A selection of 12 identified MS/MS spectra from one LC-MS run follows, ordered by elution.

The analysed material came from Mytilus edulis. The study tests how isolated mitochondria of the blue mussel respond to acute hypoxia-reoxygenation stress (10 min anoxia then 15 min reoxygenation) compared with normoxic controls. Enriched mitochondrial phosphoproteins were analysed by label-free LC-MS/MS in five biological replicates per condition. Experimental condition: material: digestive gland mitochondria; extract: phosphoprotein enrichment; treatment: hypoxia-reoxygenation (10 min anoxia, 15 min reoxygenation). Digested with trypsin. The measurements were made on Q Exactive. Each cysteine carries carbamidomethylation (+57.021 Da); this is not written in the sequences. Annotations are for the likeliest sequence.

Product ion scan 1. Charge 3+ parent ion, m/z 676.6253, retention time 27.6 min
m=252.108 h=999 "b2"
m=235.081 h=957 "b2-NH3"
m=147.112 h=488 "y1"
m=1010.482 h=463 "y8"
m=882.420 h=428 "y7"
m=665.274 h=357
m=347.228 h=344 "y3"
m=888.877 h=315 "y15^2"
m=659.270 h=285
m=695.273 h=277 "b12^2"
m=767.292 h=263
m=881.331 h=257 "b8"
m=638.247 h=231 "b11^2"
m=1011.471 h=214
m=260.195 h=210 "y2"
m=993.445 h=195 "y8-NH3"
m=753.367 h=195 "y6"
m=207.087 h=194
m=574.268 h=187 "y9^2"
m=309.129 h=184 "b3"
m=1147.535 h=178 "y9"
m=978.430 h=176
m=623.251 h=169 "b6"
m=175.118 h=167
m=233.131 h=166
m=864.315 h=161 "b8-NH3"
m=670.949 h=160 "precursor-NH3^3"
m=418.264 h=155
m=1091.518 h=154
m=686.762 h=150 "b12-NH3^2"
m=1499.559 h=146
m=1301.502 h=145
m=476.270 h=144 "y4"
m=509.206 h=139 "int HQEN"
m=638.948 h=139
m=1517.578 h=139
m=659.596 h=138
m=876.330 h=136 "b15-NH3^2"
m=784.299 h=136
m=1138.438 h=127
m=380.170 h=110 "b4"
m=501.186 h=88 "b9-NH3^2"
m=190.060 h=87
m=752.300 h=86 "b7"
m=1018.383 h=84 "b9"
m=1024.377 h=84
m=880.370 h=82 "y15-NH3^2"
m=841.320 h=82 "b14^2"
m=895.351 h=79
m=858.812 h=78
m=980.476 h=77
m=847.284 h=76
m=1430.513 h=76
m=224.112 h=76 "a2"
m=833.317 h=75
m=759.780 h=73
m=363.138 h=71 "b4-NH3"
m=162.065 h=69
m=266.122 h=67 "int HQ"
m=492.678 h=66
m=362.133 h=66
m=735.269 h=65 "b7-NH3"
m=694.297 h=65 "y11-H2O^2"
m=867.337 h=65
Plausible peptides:
1. NHGAQDEEHQENYESIK | 0.99

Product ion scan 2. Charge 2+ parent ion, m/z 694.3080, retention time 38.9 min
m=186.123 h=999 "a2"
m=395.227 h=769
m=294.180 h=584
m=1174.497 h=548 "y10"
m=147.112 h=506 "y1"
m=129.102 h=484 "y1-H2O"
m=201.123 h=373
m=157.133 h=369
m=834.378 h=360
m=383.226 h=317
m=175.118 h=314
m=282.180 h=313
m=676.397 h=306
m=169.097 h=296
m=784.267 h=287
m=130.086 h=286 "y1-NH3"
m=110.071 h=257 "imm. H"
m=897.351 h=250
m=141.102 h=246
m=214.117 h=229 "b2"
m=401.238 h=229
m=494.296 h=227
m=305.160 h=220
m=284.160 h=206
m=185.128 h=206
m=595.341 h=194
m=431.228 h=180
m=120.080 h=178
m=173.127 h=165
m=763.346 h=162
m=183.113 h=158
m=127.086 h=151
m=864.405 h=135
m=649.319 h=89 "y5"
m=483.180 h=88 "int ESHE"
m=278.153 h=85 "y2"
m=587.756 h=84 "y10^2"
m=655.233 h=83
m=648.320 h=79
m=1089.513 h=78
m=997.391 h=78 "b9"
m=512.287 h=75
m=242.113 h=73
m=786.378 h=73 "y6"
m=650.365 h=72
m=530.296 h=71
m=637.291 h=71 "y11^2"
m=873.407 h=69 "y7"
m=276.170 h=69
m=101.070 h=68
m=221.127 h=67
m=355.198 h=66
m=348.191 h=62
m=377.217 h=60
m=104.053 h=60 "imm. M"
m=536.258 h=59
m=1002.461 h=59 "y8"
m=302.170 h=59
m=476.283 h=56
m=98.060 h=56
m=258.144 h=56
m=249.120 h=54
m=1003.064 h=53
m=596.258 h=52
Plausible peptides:
1. NVGDESHEEIMK | 0.99

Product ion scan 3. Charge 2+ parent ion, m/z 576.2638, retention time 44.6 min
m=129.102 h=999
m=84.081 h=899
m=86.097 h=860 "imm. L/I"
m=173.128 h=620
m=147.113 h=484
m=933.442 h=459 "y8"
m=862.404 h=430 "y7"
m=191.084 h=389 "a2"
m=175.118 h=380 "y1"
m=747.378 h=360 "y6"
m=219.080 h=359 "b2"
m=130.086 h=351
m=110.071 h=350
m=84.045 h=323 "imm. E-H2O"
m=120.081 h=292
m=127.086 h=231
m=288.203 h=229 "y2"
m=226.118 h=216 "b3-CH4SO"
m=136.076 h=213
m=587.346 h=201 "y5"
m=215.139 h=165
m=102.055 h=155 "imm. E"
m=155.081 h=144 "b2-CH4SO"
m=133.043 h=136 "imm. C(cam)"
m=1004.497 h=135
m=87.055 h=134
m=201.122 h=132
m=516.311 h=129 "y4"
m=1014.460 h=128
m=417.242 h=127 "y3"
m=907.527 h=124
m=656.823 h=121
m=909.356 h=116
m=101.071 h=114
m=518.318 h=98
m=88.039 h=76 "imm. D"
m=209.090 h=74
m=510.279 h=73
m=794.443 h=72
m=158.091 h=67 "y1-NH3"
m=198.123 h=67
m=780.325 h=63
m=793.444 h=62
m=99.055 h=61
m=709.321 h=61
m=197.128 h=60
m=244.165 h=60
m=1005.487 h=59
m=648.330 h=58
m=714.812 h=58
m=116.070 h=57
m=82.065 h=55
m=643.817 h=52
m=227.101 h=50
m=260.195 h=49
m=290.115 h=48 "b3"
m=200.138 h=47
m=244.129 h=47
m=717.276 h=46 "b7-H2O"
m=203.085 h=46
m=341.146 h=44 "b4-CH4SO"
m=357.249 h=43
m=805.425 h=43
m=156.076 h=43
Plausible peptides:
1. M(+15.99)AADCAVELR | 0.99

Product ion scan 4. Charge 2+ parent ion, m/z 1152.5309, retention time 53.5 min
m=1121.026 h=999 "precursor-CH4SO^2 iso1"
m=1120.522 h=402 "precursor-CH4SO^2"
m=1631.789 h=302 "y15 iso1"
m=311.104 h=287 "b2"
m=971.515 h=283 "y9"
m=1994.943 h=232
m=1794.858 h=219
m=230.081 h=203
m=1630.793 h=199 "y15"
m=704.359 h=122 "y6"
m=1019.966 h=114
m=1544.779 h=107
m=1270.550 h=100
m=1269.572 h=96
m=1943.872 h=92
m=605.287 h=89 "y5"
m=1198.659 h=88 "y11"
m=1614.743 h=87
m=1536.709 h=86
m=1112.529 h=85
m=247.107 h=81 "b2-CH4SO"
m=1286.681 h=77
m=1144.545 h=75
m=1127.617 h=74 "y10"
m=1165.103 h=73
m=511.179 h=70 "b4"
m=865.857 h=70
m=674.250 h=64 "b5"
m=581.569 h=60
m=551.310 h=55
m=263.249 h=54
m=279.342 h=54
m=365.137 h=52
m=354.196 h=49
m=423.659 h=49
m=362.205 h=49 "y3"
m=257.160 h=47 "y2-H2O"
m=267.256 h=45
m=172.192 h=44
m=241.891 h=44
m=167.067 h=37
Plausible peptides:
1. YM(+15.99)AEYSSEEARPGIVENSQK | 0.90

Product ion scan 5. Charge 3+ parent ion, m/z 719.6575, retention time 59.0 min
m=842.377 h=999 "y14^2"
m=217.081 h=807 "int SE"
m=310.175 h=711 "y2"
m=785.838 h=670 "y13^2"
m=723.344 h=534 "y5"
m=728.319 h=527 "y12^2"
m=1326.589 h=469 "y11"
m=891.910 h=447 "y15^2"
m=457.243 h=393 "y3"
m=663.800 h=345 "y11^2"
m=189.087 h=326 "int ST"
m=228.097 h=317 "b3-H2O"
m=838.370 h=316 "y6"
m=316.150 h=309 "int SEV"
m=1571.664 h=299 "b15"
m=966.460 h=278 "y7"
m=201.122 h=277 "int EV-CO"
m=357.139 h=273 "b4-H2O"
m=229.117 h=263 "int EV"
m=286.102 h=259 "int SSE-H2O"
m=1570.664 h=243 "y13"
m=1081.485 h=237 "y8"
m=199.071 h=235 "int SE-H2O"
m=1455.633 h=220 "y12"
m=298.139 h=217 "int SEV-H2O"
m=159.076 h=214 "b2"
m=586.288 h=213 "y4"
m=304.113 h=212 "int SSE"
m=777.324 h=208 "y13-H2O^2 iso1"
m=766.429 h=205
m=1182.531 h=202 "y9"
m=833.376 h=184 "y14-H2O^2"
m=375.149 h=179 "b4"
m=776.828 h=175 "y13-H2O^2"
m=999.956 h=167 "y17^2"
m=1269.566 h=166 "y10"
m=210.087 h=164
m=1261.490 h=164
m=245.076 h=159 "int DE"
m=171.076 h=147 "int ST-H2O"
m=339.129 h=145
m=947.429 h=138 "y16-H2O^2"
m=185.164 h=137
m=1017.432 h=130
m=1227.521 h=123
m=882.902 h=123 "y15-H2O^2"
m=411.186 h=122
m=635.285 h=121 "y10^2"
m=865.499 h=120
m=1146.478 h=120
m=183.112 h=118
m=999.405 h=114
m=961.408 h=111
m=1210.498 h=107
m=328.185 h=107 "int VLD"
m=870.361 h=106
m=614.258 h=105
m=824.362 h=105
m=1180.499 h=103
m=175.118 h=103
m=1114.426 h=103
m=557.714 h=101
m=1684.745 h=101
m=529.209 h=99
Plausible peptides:
1. ASSEVLDEGSTDKDHEFYK | 0.99

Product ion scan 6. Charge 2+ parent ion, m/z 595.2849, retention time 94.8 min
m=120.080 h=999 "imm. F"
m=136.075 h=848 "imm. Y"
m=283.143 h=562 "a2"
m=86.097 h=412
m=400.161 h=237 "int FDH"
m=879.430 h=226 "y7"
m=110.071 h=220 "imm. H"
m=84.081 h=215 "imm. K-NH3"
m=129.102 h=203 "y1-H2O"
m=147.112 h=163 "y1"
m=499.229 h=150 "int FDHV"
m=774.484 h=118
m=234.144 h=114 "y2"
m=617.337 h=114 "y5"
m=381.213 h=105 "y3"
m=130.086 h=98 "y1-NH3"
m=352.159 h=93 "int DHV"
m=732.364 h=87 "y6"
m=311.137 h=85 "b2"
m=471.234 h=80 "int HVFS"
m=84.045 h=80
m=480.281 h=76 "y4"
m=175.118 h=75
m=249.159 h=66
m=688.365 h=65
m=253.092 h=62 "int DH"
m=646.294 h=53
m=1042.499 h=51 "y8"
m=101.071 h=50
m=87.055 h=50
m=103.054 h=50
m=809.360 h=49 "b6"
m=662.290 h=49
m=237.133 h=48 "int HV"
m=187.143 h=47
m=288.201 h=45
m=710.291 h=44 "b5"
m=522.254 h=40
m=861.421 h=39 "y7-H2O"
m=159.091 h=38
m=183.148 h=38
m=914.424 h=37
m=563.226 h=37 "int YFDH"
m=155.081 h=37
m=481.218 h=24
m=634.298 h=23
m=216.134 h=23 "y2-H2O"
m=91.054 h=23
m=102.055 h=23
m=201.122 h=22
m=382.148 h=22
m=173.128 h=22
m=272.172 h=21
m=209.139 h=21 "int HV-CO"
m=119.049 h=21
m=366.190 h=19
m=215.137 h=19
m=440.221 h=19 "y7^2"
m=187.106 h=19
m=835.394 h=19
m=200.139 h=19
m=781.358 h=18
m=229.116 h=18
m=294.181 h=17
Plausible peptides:
1. FYFDHVFSK | 0.99

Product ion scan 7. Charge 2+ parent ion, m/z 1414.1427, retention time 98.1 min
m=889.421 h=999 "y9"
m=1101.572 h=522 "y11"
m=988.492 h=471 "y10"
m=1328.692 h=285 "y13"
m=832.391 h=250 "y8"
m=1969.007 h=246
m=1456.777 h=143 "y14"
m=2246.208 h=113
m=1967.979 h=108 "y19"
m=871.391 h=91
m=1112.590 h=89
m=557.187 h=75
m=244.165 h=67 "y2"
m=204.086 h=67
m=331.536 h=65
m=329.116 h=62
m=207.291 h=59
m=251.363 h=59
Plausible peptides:
1. DSPDDDNTPSNNVQNIIVGPTDSSTPK | 0.90

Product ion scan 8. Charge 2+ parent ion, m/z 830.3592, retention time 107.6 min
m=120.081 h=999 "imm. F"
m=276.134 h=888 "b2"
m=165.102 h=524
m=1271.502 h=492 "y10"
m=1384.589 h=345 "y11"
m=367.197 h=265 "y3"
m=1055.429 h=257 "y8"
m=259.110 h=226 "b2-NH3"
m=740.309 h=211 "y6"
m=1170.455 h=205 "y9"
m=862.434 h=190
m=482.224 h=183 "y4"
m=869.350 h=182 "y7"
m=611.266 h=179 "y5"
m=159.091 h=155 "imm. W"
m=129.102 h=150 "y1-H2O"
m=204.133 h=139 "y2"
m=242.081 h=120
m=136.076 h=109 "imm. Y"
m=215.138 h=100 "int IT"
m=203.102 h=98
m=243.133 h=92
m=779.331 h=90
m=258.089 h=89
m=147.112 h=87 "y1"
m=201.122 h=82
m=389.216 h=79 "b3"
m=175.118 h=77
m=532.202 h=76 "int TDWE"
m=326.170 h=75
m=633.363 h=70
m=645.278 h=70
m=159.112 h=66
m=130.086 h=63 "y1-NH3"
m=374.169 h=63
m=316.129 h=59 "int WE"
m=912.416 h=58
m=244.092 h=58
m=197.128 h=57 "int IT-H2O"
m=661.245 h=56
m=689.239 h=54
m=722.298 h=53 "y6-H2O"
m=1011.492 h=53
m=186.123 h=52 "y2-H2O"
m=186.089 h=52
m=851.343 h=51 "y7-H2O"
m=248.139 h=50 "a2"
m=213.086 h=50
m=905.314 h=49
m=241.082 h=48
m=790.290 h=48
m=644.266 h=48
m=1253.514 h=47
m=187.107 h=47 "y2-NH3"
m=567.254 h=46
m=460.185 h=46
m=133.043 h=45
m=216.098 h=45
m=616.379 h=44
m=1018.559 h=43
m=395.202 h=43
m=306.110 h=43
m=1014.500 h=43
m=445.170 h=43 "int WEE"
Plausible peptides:
1. FQITDWEEEDYGK | 0.99

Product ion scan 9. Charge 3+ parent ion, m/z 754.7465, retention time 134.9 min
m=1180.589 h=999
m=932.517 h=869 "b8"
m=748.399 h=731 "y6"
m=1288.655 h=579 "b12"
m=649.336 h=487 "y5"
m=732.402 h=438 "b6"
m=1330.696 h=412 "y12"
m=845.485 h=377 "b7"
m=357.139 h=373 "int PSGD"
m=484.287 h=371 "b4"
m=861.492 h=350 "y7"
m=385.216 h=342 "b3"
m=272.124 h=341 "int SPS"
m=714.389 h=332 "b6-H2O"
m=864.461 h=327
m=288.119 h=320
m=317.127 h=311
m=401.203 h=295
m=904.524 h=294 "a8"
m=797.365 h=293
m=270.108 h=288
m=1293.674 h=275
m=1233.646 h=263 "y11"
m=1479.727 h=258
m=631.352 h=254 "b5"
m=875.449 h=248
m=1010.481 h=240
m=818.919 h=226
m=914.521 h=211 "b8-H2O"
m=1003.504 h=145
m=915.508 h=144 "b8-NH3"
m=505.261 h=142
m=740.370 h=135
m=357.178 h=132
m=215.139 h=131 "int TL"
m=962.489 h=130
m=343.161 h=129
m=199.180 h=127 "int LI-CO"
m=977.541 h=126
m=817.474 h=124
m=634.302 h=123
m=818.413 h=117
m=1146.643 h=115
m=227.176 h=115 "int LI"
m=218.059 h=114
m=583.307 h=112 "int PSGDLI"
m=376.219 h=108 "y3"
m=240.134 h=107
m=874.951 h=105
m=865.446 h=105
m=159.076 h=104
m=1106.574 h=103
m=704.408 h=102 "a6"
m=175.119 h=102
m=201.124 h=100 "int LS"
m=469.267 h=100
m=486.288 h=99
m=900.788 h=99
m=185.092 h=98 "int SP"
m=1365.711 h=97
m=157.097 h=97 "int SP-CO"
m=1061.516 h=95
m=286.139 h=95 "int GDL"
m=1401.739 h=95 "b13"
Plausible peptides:
1. RLDVFTLSPSGDLIVCITQK | 0.99

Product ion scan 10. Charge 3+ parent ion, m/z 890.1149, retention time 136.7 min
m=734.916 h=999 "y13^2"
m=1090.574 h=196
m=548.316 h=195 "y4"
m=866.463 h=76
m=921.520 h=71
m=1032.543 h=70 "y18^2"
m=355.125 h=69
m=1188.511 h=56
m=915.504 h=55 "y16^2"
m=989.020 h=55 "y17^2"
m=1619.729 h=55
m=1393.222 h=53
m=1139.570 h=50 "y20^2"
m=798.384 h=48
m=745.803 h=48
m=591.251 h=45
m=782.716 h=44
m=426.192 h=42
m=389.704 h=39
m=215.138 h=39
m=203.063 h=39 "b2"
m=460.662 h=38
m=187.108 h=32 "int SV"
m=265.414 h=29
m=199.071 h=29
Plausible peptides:
1. SDTSVDSFVFDPSVGVIRPDLYPR | 0.90

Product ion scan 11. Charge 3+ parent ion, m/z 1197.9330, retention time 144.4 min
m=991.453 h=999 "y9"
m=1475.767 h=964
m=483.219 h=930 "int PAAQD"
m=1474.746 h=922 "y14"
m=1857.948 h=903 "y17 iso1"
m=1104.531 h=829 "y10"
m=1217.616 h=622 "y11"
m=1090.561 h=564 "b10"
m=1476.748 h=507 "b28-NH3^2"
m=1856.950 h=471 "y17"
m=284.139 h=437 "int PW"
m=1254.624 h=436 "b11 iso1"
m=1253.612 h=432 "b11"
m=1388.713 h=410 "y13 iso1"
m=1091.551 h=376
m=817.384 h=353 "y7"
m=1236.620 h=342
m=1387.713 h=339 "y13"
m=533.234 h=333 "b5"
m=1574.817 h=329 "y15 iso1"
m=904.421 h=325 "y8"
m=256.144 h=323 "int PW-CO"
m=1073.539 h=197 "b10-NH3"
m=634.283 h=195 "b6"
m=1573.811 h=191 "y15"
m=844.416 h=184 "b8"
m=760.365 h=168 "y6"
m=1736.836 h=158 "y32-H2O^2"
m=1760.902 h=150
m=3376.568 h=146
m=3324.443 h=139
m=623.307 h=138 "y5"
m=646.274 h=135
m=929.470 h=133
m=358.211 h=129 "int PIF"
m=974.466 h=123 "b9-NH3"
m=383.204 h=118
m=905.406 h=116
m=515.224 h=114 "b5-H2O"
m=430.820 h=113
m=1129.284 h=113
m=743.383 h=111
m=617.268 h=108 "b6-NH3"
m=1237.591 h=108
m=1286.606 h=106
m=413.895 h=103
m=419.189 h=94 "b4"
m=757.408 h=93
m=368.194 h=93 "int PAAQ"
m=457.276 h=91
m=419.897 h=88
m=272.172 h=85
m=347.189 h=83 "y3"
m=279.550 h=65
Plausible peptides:
1. TPYGNTPIFVYPAAQDPWVSGILISSGHFEAEK | 0.99

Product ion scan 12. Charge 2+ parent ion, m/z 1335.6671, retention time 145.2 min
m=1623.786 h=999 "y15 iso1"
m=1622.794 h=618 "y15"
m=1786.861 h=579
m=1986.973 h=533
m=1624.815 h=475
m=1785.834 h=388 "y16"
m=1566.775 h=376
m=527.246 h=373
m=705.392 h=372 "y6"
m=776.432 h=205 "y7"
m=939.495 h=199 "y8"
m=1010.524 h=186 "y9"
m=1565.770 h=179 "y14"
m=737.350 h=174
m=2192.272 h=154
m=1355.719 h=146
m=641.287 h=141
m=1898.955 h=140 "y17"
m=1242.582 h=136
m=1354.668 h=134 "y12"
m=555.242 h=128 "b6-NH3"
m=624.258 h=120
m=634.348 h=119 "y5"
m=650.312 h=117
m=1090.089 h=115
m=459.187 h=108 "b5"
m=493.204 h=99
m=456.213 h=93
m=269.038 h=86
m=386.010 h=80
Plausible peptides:
1. GTDNALLSLYGPNLCAAYAACLLTK | 0.90